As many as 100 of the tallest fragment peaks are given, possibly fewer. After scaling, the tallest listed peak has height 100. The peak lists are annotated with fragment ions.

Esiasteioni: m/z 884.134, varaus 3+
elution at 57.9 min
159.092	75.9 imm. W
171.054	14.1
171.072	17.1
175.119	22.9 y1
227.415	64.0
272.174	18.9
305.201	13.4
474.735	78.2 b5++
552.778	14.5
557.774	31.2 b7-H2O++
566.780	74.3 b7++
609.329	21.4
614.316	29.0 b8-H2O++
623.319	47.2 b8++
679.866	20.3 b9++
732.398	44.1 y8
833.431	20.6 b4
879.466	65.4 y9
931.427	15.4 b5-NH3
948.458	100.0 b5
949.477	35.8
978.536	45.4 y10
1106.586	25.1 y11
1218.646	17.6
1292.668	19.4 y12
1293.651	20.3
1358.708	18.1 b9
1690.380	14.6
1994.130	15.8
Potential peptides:
1. (itraq8)-NREEDPSLLWQVFGSATGLAR (very high, 99%)
PTMs: an iTRAQ 8-plex tag on the N-terminus
Formula: C110[13C]7H184N33[15N]O36
Neutral mass: 2649.380 Da
Order taken from the database: N1-E4, P6-S7, G14-A20

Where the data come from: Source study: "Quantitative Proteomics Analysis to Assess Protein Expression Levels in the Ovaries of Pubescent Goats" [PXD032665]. Sample species: Capra hircus. Sample conditions: strain: Anhui white goat; material: ovary; itraq mix: prepubertal and pubertal ovaries. Digestion was done with trypsin. Acquired on Q Exactive HF.